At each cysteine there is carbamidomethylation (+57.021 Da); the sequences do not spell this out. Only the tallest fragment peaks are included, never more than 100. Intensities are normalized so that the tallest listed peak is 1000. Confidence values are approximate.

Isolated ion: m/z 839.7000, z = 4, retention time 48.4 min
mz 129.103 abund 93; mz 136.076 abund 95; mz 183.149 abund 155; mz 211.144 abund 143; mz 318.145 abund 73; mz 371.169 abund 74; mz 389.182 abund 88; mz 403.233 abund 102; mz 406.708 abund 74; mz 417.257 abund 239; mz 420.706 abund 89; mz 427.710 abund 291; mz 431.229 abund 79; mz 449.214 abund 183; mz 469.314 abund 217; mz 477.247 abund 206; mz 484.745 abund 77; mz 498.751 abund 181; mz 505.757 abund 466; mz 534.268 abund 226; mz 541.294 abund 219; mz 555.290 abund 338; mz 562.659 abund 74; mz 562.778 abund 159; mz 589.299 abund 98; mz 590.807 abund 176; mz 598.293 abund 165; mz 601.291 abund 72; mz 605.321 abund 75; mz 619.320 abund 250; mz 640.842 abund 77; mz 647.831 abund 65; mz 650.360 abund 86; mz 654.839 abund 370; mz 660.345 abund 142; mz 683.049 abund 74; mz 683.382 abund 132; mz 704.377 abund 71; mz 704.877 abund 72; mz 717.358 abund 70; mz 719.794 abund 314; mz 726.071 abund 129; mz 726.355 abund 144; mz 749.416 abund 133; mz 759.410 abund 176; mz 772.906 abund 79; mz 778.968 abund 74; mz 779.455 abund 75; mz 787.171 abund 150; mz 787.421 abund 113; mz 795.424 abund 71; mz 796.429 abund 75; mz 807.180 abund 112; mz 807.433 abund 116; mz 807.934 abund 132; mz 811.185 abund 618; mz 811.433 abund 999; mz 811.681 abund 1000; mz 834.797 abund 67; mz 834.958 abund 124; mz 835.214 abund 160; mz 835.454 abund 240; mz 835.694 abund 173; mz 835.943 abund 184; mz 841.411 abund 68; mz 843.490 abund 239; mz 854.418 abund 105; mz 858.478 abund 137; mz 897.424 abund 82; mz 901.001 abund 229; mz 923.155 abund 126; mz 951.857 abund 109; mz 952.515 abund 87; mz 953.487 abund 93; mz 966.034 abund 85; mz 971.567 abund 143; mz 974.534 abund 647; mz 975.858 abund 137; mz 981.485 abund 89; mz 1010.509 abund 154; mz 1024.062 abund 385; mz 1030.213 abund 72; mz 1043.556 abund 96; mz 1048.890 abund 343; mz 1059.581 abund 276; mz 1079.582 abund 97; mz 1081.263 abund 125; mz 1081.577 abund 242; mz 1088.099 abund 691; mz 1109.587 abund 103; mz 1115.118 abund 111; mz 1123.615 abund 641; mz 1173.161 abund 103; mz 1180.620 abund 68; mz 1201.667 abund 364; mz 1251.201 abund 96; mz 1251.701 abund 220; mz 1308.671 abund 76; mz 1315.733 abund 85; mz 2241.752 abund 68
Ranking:
- LPGYASHQVGVAGAVFDESTRKILVVQDRNK as its M+1 isotope	0.90
Chemical formula: C148H240N44O45; Explained intensity: 72%; Protein: Nucleoside diphosphate-linked moiety X motif 6 (NUDT6, P53370); Protein positions: 136-166; Organism: Homo sapiens; Measured neutral mass: 3354.771 Da (M+1 peak)
Assigned peaks:
ion	m/z
y30^4 iso2	811.681
y30^4 iso1	811.433
y19^2	1088.099
y16^2	974.534
y20^2	1123.615
y30^4	811.185
b10^2	505.757
y17^2	1024.062
b14^2	654.839
y22^2	1201.667
y29^3	1048.890
b11^2	555.290
b8^2	427.710
y18^2	1059.581
b13^2	619.320
a11	1081.577
y14^2	843.490
y3	417.257
y15^2	901.001
y23^2 iso1	1251.701
b9^2	477.247
y6	759.410
b12^2	590.807
prec-H2O^4 iso1	835.214
a2	183.149
b10	1010.509
b7	726.355
y8	971.567
b2	211.144
y5	660.345
y7	858.478
y20^3	749.416
y17^3 iso1	683.382
prec-H2O^4	834.958
y20-NH3^2	1115.118
y26^3	951.857
b8	854.418
y21^2	1173.161
b11	1109.587
a4	403.233
b6	589.299
y19-NH3^2	1079.582
y23^2	1251.201
immonium Y	136.076
y1-H2O	129.103
b9	953.487
int(PGYA)	389.182
y16-NH3^2	966.034
b4	431.229
b14	1308.671
y17^3	683.049
y13^2	778.968
y14^3	562.659
int(PGY)	318.145
b15^2 iso1	704.877
b15^2	704.377
b23^3	795.424
b12	1180.620

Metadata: organism=Homo sapiens. Proteins were subjected to digestion with trypsin. The technique used to fragment the peptides was HCD.